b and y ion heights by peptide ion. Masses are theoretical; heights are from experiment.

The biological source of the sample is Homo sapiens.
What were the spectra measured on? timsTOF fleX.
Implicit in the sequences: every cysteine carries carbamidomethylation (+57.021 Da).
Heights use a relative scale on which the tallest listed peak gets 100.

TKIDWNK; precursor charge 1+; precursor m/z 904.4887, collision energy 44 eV
447.235 46 y3
458.261 100 b4
562.262 90 y4
644.340 76 b5
675.346 61 y5
758.383 70 b6
803.441 54 y6

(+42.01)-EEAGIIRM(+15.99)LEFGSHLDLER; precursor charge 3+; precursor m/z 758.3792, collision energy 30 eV
372.140 87 b3
429.162 100 b4
435.227 73 y7^2+
542.246 45 b5
866.446 37 y14^2+
951.499 85 y16^2+
1073.537 10 y9

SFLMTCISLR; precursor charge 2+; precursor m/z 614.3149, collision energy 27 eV
348.192 100 b3
375.235 38 y3
479.232 50 b4
488.319 28 y4
648.350 46 y5
740.311 12 b6
749.397 43 y6
880.438 21 y7
993.522 54 y8